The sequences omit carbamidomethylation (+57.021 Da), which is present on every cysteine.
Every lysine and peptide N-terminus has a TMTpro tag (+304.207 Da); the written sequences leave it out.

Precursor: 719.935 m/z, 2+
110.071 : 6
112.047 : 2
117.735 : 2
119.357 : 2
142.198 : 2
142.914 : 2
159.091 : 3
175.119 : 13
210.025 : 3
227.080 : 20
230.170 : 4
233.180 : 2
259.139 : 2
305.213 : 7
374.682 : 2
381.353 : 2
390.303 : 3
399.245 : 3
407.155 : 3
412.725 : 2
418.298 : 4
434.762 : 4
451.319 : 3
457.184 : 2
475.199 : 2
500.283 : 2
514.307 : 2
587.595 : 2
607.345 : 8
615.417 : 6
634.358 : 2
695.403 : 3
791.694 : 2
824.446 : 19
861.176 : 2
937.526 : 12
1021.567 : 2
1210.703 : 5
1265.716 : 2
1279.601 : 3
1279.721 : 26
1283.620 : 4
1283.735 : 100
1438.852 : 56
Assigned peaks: 175.119 [y1+], 615.417 [y5+], 1021.567 [y8+], 418.298 [b1+], 695.403 [b3+], 824.446 [b4+], 937.526 [b5+], 259.139 [y2-NH3+], 390.303 [a1+], 1438.852 [precursor+], 305.213 [intact tag]
Likeliest peptide: LYNEIIITR
How sure: secure, 98%
Other contenders: none found
Modified residues: only the fixed ones
Formula: C60[13C]7H112N14[15N]2O18
Theoretical neutral mass: 1437.8516 Da
Matched intensity: 35%
Bonds covered: 5 of 8
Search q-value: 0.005
Precursor neutral mass: 1437.855 Da

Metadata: Enzyme used for proteolysis: trypsin. Mass spectrometer used: Orbitrap Exploris 480. Fragments with a clear isotope pattern were recalculated as singly charged ions.